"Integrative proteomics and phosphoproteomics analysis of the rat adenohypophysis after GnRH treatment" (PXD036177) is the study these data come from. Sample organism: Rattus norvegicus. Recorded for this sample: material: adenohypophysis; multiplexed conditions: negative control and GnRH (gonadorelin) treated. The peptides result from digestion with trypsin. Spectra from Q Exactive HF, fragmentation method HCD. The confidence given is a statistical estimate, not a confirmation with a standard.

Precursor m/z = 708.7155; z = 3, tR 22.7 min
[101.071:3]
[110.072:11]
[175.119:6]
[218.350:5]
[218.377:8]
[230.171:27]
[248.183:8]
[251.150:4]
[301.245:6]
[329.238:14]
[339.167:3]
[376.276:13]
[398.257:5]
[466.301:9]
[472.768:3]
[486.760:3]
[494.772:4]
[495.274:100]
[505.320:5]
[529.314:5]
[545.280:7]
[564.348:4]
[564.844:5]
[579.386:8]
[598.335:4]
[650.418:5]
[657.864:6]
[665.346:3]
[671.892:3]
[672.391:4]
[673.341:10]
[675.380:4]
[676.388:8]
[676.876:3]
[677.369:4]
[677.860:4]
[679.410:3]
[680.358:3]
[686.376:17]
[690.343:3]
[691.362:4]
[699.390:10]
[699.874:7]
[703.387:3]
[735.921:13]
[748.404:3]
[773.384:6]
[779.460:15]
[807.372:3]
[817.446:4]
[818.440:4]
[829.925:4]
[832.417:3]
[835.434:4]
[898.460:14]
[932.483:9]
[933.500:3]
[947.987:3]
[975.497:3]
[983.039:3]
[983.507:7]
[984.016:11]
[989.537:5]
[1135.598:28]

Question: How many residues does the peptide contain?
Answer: Residues: 15.

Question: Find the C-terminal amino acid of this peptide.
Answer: K, that is, lysine.

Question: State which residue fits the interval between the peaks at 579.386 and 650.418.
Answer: It works out to 71.032, which fits alanine (A) (residue mass 71.037).

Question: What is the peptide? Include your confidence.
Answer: [TMT6plex]-VHLAEPSGDPAREC[Carbamidomethyl]K[TMT6plex], 98%

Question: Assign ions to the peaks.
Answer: 376.28: y1, 665.35: y3, 989.54: y6, 495.27: y6++, 673.34: y10++, 773.38: y12++, 829.93: y13++, 898.46: y14++, 329.24: b1, 466.30: b2, 579.39: b3, 650.42: b4, 779.46: b5, 1135.60: b9, 486.76: y6-NH3++, 301.25: a1, 251.15: HL internal, 110.07: H immonium, 230.17: cleaved tag

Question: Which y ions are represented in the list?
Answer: y1, y3, y6, y10, y12, y13 and y14.

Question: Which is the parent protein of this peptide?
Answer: 14 kDa phosphohistidine phosphatase (Phpt1, A6JT83), residues 26 to 40; it is shared, with other genes numbering 1.